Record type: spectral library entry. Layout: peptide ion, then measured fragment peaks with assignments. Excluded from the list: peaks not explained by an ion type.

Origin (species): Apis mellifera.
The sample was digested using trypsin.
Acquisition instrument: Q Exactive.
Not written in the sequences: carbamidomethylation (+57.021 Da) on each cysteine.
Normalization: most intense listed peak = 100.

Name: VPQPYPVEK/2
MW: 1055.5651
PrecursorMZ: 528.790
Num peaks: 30
129.102 12 y1-H2O
130.086 7 y1-NH3
136.076 8 Imm-Y
147.113 9 y1
169.133 15 a2
197.128 9 b2
226.118 36 int. PQ
233.128 5 int. PY-CO
258.144 11 y2-H2O
261.123 8 int. PY
276.155 10 y2
307.176 3 b3-H2O
325.185 2 b3
326.170 18 int. PVE
358.173 4 int. PYP
366.700 1 y6^2
375.222 1 y3
454.263 3 y4-H2O
457.244 6 int. PYPV
472.276 75 y4
479.258 5 y8^2
486.233 4 int. PQPY
567.290 1 b5-H2O
568.275 1 b5-NH3
585.301 3 b5
635.339 12 y5
732.391 100 y6
842.437 19 y7-H2O
843.428 17 y7-NH3
940.476 5 y8-NH3
Confidence: 0.99

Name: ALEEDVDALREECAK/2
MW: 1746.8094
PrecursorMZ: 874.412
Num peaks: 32
129.102 55 y1-H2O
130.086 30 y1-NH3
147.112 30 y1
157.134 83 a2
185.129 66 b2
218.149 15 y2
231.097 6 int. EE-CO
241.082 8 int. EE-H2O
243.134 16 int. LE
259.091 10 int. EE
314.170 19 b3
356.106 10 int. EED-H2O
374.118 8 int. EED
378.179 23 y3
558.240 7 b5
595.794 12 y10^2
717.824 12 y12^2
782.352 21 y13^2
792.372 17 y6
838.893 9 y14^2
905.434 14 y7
976.493 60 y8
1074.483 9 y9-NH3
1091.511 100 y9
1190.569 40 y10
1305.608 52 y11
1370.634 19 b12
1417.601 13 y12-NH3
1434.641 40 y12
1545.694 10 y13-H2O
1563.679 31 y13
1601.697 12 b14
Confidence: 0.99

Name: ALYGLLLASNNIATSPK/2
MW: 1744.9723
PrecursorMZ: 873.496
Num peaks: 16
129.102 25 y1-H2O
136.076 54 Imm-Y
147.113 18 y1
244.166 11 y2
331.196 10 y3
334.175 22 int. LYG
405.214 29 b4
503.280 21 y5
518.296 24 b5
631.372 7 b6
730.416 8 y7
844.450 7 y8
931.496 45 y9
1002.518 100 y10
1115.586 42 y11
1228.674 31 y12
Confidence: 0.98